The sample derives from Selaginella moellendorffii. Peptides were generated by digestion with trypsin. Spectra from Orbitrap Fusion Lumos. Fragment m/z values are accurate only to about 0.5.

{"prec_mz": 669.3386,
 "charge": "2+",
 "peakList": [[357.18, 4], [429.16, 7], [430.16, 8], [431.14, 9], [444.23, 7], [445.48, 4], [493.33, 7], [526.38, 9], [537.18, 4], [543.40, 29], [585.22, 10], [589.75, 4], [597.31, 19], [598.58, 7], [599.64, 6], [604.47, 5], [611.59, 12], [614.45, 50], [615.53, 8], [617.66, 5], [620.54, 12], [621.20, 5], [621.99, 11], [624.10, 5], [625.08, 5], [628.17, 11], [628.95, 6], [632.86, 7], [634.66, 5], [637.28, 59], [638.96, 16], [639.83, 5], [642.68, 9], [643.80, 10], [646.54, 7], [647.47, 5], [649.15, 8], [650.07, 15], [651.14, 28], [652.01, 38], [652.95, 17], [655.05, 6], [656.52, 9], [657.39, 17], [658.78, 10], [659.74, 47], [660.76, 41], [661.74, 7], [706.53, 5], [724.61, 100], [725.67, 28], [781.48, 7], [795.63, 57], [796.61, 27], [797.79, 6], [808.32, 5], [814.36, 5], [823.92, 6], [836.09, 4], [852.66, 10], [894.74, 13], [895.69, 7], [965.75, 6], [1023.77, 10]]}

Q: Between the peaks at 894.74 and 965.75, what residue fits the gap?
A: A difference of 71.01 is observed; it matches alanine (A), residue mass 71.04.

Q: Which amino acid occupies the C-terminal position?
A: The residue is lysine (K).

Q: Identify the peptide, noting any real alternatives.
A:
1. NEEAVAPPSQPAK (0.99)

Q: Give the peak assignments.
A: {"b4": 444.23, "b5-NH3": 526.38, "b5": 543.40, "b6": 614.45, "b6 M+1": 615.53, "y7-H2O": 706.53, "y7": 724.61, "y7 M+1": 725.67, "y8": 795.63, "y8 M+1": 796.61, "y9": 894.74, "y10": 965.75, "b10": 1023.77}